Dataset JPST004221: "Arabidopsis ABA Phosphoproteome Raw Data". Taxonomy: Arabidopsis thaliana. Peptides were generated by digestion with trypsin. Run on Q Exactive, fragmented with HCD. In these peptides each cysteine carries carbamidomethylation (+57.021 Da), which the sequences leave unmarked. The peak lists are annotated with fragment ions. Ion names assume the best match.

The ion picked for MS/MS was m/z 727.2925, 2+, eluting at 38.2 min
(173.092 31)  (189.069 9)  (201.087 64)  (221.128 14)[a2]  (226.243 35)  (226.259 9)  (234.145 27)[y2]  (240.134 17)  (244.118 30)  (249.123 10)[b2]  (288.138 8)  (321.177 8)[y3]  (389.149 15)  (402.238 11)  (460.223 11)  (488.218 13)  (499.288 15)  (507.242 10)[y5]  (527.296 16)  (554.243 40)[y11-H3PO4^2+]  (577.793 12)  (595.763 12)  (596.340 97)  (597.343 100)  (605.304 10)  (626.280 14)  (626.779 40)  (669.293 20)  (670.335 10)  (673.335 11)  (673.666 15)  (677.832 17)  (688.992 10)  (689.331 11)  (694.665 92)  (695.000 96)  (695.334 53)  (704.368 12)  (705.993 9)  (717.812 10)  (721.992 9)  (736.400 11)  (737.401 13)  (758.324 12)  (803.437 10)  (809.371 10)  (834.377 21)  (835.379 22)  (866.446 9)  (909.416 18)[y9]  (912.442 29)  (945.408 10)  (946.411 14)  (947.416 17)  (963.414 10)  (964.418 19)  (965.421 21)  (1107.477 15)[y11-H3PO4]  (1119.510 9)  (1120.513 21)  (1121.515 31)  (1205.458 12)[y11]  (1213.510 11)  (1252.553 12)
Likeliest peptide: FTS[Phospho]ESDSIADSSK
Conf.: probable, 85%
Elemental formula: C56H89N14O29P
Theoretical neutral mass: 1452.5658 Da
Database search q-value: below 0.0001